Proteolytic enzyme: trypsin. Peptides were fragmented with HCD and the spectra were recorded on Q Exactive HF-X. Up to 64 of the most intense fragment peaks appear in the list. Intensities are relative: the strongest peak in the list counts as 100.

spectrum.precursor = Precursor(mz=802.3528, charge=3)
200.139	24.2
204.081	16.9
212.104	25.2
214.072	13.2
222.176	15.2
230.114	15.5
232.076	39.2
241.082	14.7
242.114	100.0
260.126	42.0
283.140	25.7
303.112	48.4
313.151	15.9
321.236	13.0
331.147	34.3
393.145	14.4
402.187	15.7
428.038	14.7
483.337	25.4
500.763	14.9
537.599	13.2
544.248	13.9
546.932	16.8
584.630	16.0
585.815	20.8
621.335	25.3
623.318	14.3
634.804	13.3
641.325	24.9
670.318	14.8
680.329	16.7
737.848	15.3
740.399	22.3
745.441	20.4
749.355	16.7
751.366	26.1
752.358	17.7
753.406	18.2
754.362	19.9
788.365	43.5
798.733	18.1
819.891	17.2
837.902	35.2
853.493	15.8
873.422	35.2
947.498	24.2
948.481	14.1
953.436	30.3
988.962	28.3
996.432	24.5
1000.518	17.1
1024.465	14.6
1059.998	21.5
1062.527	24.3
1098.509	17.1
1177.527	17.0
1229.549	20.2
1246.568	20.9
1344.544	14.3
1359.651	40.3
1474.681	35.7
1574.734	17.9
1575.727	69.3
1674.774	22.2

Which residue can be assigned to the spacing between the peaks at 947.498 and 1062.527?
Taking the difference yields 115.029, in agreement with aspartate (D), residue mass 115.027.

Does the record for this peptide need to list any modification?
Yes, as follows: carbamidomethylation on C6, phosphorylation on S12, a SILAC label on K20 and a SILAC label on K22.

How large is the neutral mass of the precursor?
2404.037 Da, found by subtracting 1.00728 from the m/z and multiplying the difference by 3.

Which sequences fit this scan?
TSAAAC[+57.0215]AVTDLS[+79.9663]DDSDFDEK[+4.0251]AK[+4.0251]
Chance of being right: 0.99

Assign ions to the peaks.
222.176,y2
483.337,y4
745.441,y6
947.498,y8
1062.527,y9
1177.527,y10
1344.544,y11
260.126,b3
1246.568,y11-H3PO4
1359.651,y12-H3PO4
680.329,y12-H3PO4^2+
1474.681,y13-H3PO4
737.848,y13-H3PO4^2+
1575.727,y14-H3PO4
788.365,y14-H3PO4^2+
1674.774,y15-H3PO4
837.902,y15-H3PO4^2+
873.422,y16-H3PO4^2+
953.436,y17-H3PO4^2+
988.962,y18-H3PO4^2+
1024.465,y19-H3PO4^2+
1059.998,y20-H3PO4^2+
242.114,b3-H2O
313.151,b4-H2O
204.081,internal AC[+57.0215]-CO
212.104,internal SAA-H2O
230.114,internal SAA
232.076,internal AC[+57.0215]
303.112,internal AAC[+57.0215]
331.147,internal C[+57.0215]AV

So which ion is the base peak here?
For m/z 242.114, the assignment is b3-H2O: the first 3 residues (TSA), charge 1+ after loss of water.

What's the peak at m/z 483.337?
m/z 483.337 corresponds to y4, i.e. the last 4 residues (EKAK), charge 1+.